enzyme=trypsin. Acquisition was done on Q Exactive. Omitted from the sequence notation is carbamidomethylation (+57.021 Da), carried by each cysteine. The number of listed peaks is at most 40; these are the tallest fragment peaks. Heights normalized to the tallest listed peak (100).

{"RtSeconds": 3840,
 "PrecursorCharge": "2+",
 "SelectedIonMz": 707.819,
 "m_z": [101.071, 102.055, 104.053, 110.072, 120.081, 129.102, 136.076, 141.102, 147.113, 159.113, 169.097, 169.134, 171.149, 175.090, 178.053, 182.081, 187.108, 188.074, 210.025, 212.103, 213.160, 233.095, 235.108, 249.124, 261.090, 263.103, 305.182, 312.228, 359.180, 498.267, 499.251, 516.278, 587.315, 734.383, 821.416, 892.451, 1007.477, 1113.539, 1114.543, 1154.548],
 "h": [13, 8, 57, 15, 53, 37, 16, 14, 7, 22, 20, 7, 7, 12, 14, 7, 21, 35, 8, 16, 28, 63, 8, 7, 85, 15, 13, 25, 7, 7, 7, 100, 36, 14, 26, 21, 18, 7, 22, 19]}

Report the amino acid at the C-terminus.
Lysine (K).

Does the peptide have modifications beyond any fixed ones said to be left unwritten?
None.

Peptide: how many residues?
13 residues.

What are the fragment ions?
147.113,y1 +K
305.182,y3 +TG
516.278,y5 +PN
587.315,y6 +A
734.383,y7 +F
821.416,y8 +S
892.451,y9 +A
1007.477,y10 +D
1154.548,y11 +F
261.090,b2 +ME
129.102,y1-H2O
187.108,y2-NH3
498.267,y5-H2O
499.251,y5-NH3
359.180,y7-NH3 2+
233.095,a2
141.102,internal AP-CO
169.097,internal AP
212.103,internal PN
235.108,internal SF
263.103,internal FD
102.055,imm E
104.053,imm M
120.081,imm F

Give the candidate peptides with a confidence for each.
1) MEFDASFAPNTGK (almost certain, 99%)

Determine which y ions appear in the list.
y1, y3, y5, y6, y7, y8, y9, y10 and y11.

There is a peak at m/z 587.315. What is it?
Peak at m/z 587.315, assigned y6: the last 6 residues (APNTGK), charge 1+.

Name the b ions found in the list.
b2.

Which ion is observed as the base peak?
mz=516.278; ion=y5; description=the last 5 residues (PNTGK), charge 1+